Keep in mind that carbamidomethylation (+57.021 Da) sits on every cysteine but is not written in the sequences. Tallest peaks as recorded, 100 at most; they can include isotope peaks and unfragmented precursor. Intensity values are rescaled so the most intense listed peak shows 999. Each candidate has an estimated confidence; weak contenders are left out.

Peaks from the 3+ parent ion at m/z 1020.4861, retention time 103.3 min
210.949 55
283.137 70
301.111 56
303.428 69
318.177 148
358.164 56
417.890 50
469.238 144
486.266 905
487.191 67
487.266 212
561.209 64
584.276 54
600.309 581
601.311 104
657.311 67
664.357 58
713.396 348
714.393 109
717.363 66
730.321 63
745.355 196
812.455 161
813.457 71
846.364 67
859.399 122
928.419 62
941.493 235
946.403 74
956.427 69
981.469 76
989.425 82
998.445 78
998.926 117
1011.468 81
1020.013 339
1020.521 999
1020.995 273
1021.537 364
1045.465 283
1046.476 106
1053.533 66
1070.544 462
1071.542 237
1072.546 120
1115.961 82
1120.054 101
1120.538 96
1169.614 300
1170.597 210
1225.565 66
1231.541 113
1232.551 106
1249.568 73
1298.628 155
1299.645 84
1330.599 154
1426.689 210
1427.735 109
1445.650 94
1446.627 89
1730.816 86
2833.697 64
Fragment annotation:
ion	m/z
y3 +NGK	318.18
y5 +PA	486.27
y6 +N	600.31
y7 +I	713.40
y8 +V	812.46
y9 +E	941.49
y10 +E	1070.54
y11 +V	1169.61
y12 +E	1298.63
y14 +GA	1426.69
b6	745.36
b7 +N	859.40
b9 +GE	1045.47
b10 +W	1231.54
b11 +V	1330.60
b12 +D	1445.65
y5-NH3	469.24
y10-NH3	1053.53
b9-CH4SO	981.47
b11-NH3(2+)	657.31
b20-NH3(2+)	1115.96
a6	717.36
internal NPA	283.14
internal NGE	301.11
internal NGEW	487.19
y5 isotope	487.27
y6 isotope	601.31
y7 isotope	714.39
y8 isotope	813.46
b9 isotope	1046.48
y10 isotope	1071.54
y10 2nd isotope	1072.55
b10 isotope	1232.55
Candidates, best first: {"KM(+15.99)QNNINGEWVDSTGAEVEEVINPANGK": "99%"}
Modified residues: oxidation on M2
Calculated monoisotopic mass: 3058.4302 Da
Error: +2.1 ppm
Share of listed intensity explained: 61%
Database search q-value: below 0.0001
Protein match: Malonate-semialdehyde dehydrogenase (iolA, A0ABN3Z6U2)

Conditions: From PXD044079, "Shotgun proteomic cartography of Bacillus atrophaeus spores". Sample source (organism): Bacillus atrophaeus ATCC 9372. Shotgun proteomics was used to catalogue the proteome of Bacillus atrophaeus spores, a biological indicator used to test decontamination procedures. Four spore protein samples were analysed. Experimental condition: strain: ATCC 9372; material: spores; extract: SDS-PAGE single band, trypsin digest. Cleavage enzyme: trypsin. Acquisition instrument: Q Exactive HF.